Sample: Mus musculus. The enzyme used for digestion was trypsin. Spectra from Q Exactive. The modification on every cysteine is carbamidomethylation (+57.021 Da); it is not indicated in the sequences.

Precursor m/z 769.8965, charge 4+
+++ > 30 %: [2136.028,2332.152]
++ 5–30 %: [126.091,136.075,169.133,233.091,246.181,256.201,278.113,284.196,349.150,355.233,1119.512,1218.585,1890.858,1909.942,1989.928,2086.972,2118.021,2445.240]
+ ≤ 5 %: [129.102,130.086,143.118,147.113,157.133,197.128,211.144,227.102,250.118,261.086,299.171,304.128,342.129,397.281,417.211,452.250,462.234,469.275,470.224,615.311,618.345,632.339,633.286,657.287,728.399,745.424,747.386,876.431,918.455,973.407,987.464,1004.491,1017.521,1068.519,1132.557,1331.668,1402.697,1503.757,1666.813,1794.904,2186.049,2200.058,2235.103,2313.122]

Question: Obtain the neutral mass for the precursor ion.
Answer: 3075.557 Da, calculated as (m/z − 1.00728) × 4.

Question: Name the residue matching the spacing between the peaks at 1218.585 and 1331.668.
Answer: Delta = 113.083; match: leucine or isoleucine (L/I) (residue mass 113.084).

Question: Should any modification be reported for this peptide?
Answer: Yes. Mods: acetylation on K5.

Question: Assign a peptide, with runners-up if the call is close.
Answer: YNALK[+42.0106]IPVPEDKYTALVDQEEKEDVK
Chance of being right: 99%

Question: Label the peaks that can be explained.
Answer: [(147.113, "y1"), (246.181, "y2"), (618.345, "y5"), (747.386, "y6"), (876.431, "y7"), (1004.491, "y8"), (1119.512, "y9"), (1218.585, "y10"), (1331.668, "y11"), (1402.697, "y12"), (1503.757, "y13"), (1666.813, "y14"), (1794.904, "y15"), (1909.942, "y16"), (2136.028, "y18"), (1068.519, "y18^2"), (2235.103, "y19"), (2332.152, "y20"), (2445.240, "y21"), (278.113, "b2"), (349.150, "b3"), (462.234, "b4"), (632.339, "b5"), (745.424, "b6"), (129.102, "y1-H2O"), (130.086, "y1-NH3"), (987.464, "y8-NH3"), (2118.021, "y18-H2O"), (261.086, "b2-NH3"), (615.311, "b5-NH3"), (728.399, "b6-NH3"), (250.118, "a2"), (169.133, "internal-PV-CO"), (197.128, "internal-PV"), (211.144, "internal-IP"), (227.102, "internal-PE"), (256.201, "internal-LK[+42.0106]-CO"), (284.196, "internal-LK[+42.0106]"), (299.171, "internal-NAL"), (342.129, "internal-PED"), (355.233, "internal-ALK[+42.0106]"), (397.281, "internal-LK[+42.0106]I"), (469.275, "internal-NALK[+42.0106]"), (470.224, "internal-PEDK"), (633.286, "internal-PEDKY"), (126.091, "imm(K(ac)-NH3)"), (136.075, "imm(Y)"), (143.118, "imm(K(ac))")]

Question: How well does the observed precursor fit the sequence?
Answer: Theory gives m/z 769.8986; the error is then -2.7 ppm.